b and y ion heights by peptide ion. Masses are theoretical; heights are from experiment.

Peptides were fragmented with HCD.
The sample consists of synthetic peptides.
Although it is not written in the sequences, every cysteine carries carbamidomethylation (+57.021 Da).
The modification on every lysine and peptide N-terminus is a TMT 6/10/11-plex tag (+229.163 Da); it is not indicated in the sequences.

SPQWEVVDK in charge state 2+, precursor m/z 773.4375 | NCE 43
376.276 / 999 y1 | 317.202 / 729 b1 | 542.314 / 320 b3
491.303 / 300 y2 | 590.371 / 280 y3 | 857.435 / 210 b5
689.440 / 170 y4 | 728.393 / 110 b4 | 818.482 / 110 y5
956.504 / 60 b6 | 1004.561 / 60 y6 | 414.255 / 30 b2
1170.599 / 20 b8 | 1229.673 / 20 y8 | 1055.572 / 10 b7

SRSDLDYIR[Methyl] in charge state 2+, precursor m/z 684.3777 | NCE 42
189.135 / 999 y1 | 452.240 / 799 b6(2+) | 465.282 / 709 y3
903.473 / 549 b6 | 302.219 / 450 y2 | 675.362 / 320 b4
693.393 / 220 y5 | 338.185 / 170 b4(2+) | 533.772 / 160 b7(2+)
1066.537 / 90 b7 | 895.452 / 80 y7 | 473.303 / 70 b2
317.202 / 60 b1 | 580.309 / 40 y4 | 788.446 / 40 b5
560.335 / 30 b3

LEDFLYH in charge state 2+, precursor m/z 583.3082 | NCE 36
156.077 / 999 y1 | 587.324 / 949 b3 | 734.392 / 859 b4
847.476 / 549 b5 | 319.140 / 200 y2 | 1010.540 / 110 b6
343.254 / 80 b1 | 472.297 / 80 b2 | 432.224 / 10 y3
579.293 / 10 y4

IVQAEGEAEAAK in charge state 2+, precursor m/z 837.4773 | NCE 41
343.254 / 999 b1 | 442.323 / 609 b2 | 570.381 / 559 b3
376.276 / 470 y1 | 518.350 / 380 y3 | 447.313 / 310 y2
641.418 / 240 b4 | 718.430 / 240 y5 | 904.494 / 230 y7
770.461 / 210 b5 | 956.525 / 190 b7 | 647.393 / 160 y4
1104.573 / 160 y9 | 1156.605 / 160 b9 | 1027.562 / 130 b8
1033.536 / 120 y8 | 1331.700 / 120 y11 | 827.482 / 100 b6
1227.642 / 80 b10 | 1232.632 / 80 y10 | 847.472 / 60 y6
1298.679 / 40 b11

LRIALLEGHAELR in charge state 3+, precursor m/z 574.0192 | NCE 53
175.119 / 999 y1 | 288.203 / 739 y2 | 250.181 / 500 b2(2+)
343.254 / 340 b1 | 548.358 / 270 b8(2+) | 488.283 / 250 y4
519.847 / 250 b7(2+) | 455.326 / 180 b6(2+) | 342.242 / 170 b4(2+)
398.784 / 170 b5(2+) | 499.355 / 140 b2 | 682.363 / 120 y6
683.477 / 100 b4 | 417.246 / 90 y3 | 796.561 / 90 b5
306.723 / 70 b3(2+) | 612.439 / 70 b3 | 1038.687 / 70 b7
1095.709 / 50 b8 | 313.174 / 40 y5(2+) | 811.406 / 40 y7
909.645 / 40 b6 | 625.342 / 30 y5 | 924.490 / 30 y8
1108.611 / 20 y10